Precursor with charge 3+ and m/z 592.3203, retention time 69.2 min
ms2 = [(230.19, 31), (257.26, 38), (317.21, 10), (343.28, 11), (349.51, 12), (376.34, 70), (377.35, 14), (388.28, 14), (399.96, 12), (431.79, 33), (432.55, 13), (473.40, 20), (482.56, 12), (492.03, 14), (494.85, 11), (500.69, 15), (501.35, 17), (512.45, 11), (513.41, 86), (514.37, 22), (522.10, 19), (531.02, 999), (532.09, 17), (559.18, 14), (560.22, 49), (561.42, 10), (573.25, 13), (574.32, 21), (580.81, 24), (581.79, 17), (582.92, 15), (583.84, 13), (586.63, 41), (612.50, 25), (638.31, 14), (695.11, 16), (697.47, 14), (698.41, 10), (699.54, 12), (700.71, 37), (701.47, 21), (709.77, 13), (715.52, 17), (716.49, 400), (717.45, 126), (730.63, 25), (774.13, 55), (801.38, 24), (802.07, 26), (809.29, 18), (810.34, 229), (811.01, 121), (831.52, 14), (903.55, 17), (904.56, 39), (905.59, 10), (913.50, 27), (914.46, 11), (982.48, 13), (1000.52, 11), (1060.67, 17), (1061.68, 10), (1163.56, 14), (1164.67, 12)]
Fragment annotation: 376.34 (y1); 513.41 (y2); 257.26 (y2^2); 612.50 (y3); 431.79 (y5^2); 913.50 (b7); 700.71 (b11^2); 531.02 (y7-H2O^2); 586.63 (precursor-H2O^3); 377.35 (y1+i); 514.37 (y2+i); 914.46 (b7+i)
Candidates:
  [TMT6plex]-GPQNATDSYVHK[TMT6plex] (99%)
PTMs: a TMT 6/10/11-plex tag on the N-terminus and a TMT 6/10/11-plex tag on K12
Calculated mass: 1773.9415 Da
Share of listed intensity explained: 45%
Backbone bonds with an ion: 4 of 11
From protein: Pleiotropic regulator 1 (PLRG1, O43660)
Taxon: Homo sapiens
Neutral mass: 1773.939 Da
Residues whose order the peaks leave open: G1-D7, S8-Y9

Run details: In terms of species, the sample is from Homo sapiens. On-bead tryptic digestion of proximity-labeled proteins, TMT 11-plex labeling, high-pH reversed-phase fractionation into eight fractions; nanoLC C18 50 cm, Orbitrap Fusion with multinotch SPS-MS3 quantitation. The enzyme used for digestion was trypsin. Fragmentation: CID; instrument: Orbitrap Fusion. The fragment scans are low resolution (about ±0.5 m/z).